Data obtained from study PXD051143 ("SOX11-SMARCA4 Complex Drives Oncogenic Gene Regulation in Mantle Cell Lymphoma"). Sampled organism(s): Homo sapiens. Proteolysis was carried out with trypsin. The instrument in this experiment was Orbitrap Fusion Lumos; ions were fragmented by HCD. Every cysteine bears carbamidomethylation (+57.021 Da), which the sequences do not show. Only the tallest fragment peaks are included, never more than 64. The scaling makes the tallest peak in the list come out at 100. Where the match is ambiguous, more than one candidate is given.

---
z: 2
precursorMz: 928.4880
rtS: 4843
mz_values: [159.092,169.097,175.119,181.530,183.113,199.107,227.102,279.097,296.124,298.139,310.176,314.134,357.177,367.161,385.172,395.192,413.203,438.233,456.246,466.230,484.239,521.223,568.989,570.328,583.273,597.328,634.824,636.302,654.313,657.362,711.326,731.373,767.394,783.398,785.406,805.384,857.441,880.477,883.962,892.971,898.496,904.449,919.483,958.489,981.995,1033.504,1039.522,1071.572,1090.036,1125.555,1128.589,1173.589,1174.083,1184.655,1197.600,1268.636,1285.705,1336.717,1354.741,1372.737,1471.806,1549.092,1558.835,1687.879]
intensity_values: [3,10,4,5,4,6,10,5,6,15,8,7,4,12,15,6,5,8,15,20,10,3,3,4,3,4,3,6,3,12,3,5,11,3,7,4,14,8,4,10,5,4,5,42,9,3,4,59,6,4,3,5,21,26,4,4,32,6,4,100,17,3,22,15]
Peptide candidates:
* APESVSTIITAESIFYK, very strong
Elemental formula: C85H134N18O28 | Mass error: -0.0 ppm | Explained intensity: 78% | Cleavages seen: 13 of 16 | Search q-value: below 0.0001 | Residues whose order the peaks leave open: A11-E12, I14-F15, Y16-K17
Matched peaks: 310.176 (y2), 570.328 (y4), 657.362 (y5), 857.441 (y7), 958.489 (y8), 1071.572 (y9), 1184.655 (y10), 1285.705 (y11), 1372.737 (y12), 1471.806 (y13), 1558.835 (y14), 1687.879 (y15), 892.971 (y16 2+), 169.097 (b2), 298.139 (b3), 385.172 (b4), 484.239 (b5), 785.406 (b8), 898.496 (b9), 883.962 (y16-H2O 2+), 367.161 (b4-H2O), 466.230 (b5-H2O), 654.313 (b7-H2O), 767.394 (b8-H2O), 880.477 (b9-H2O), 1268.636 (b13-H2O), 357.177 (a4), 456.246 (a5), 919.483 (prec-H2O 2+), 199.107 (int. PE-CO), 227.102 (int. PE), 296.124 (int. PES-H2O), 314.134 (int. PES), 413.203 (int. PESV)